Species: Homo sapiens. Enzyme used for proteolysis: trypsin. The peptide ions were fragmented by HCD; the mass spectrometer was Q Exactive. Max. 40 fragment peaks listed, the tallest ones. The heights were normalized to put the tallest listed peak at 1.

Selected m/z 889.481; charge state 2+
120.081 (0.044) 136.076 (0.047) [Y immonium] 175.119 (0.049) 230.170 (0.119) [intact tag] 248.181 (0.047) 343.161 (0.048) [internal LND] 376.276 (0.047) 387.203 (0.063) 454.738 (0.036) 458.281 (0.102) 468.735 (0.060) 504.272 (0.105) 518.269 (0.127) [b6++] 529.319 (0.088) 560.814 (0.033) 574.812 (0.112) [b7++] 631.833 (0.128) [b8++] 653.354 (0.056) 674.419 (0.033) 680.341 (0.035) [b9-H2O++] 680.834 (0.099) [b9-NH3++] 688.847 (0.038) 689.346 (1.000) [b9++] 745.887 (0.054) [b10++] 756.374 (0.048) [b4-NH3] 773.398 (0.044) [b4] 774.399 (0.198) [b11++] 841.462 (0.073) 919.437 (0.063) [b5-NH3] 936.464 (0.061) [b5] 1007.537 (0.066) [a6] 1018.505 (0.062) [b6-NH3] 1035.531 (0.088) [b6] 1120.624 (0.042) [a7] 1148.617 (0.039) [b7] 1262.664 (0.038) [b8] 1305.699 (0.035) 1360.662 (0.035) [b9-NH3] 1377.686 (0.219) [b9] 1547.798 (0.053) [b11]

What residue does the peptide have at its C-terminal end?
That is leucine or isoleucine (L/I).

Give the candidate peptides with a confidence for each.
#1 [+229.1629]-EREEYVLNDIGVI: confident, 98%

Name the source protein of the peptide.
Coagulation factor XIII A chain (F13A1, P00488), residues 201 to 213.

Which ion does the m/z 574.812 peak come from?
mz=574.812; ion=b7++; description=the first 7 residues (EREEYVL), charge 2+